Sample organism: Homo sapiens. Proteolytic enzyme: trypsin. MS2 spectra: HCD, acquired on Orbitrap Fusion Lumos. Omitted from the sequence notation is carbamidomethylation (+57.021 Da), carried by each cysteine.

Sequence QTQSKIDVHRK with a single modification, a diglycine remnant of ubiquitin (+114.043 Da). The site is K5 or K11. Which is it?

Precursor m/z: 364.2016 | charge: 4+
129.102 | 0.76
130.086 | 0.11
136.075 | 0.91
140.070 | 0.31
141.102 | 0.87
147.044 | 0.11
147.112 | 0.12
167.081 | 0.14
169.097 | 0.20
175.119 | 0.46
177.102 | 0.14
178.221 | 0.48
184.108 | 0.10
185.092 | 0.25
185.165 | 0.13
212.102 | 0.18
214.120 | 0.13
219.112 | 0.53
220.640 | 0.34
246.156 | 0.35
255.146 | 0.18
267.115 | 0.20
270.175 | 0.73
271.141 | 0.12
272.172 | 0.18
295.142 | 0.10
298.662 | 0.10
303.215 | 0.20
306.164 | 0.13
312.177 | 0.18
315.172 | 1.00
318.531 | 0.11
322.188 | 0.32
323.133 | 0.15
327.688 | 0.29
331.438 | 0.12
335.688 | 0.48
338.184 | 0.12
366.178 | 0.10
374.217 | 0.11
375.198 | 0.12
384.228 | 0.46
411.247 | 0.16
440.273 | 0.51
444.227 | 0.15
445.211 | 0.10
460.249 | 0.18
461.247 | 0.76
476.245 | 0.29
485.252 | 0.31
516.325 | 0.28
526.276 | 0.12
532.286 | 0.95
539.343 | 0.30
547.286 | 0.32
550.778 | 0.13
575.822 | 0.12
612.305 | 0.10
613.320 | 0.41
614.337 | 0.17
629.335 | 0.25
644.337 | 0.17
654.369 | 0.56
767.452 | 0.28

So it is K5: QTQSK(+114.04)IDVHRK. Ion(s) y4^2+ at 270.175, y6^2+ at 384.228 and y3 at 440.273: match for K5, no match for K11.

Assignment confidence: near certain, 99%
Peak assignments:
  129.102 y1-H2O
  130.086 y1-NH3
  147.112 y1
  212.102 b2-H2O
  220.640 y3^2+
  270.175 y4^2+
  303.215 y2
  327.688 y5^2+
  384.228 y6^2+
  440.273 y3
  539.343 y4
  654.369 y5
  767.452 y6